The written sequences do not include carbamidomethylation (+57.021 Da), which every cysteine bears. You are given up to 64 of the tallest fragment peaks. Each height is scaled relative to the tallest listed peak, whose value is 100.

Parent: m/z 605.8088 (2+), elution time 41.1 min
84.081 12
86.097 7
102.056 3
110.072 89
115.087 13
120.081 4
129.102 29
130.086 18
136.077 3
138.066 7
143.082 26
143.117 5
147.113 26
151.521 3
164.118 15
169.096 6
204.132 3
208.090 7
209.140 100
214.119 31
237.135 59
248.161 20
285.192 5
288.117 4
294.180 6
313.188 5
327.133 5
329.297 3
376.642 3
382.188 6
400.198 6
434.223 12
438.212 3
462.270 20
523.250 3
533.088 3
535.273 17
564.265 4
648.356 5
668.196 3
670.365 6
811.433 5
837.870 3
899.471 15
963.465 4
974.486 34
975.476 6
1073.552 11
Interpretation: HVYYITGETK (confident, 99%)
Modifications: none
Chemical formula: C56H83N13O17
Monoisotopic mass: 1209.6030 Da
Cleavages seen: 8 of 9
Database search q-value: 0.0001
Protein match: Heat shock protein 90 alpha family class A member 1 (HSP90AA1, A0A674H9R0)
Observed mass: 1209.603 Da
Ion assignments:
m/z 209.140: a2
m/z 110.072: imm H
m/z 237.135: b2
m/z 974.486: y8
m/z 129.102: y1-H2O
m/z 147.113: y1
m/z 248.161: y2
m/z 130.086: y1-NH3
m/z 535.273: y5
m/z 84.081: imm K-NH3
m/z 434.223: y4
m/z 1073.552: y9
m/z 86.097: imm L/I
m/z 382.188: b3-H2O
m/z 400.198: b3
m/z 648.356: y6
m/z 327.133: internal-YY
m/z 963.465: b8
m/z 288.117: internal-TGE
m/z 136.077: imm Y
m/z 102.056: imm E

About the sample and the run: Sample from Taeniopygia guttata. Conditions of this sample: run type: fraction series; extract: RIPA buffer protein extract, SDS-PAGE in-gel tryptic digest. Proteolysis: trypsin. Fragmentation by HCD; spectra measured on Q Exactive.